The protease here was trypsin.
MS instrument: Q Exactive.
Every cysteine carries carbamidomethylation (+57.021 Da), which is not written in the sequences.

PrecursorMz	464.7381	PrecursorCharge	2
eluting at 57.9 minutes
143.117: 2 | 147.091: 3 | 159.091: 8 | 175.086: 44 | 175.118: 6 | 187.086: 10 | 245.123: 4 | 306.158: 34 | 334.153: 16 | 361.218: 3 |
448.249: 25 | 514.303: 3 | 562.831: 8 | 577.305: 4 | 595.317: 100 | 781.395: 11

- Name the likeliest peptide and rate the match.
    FWFSVSR, near certain

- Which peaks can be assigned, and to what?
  {"159.09": "W immonium", "175.12": "y(1)", "245.12": "y(2)-17", "306.16": "a(2)", "334.15": "b(2)", "361.22": "y(3)", "448.25": "y(4)", "577.31": "y(5)-18", "595.32": "y(5)", "781.40": "y(6)"}

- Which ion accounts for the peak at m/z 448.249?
  The peak at m/z 448.249 is the ion y(4), which here means the last 4 residues (SVSR), charge 1+.

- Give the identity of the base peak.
  What appears at m/z 595.317 is y(5), namely the last 5 residues (FSVSR), charge 1+.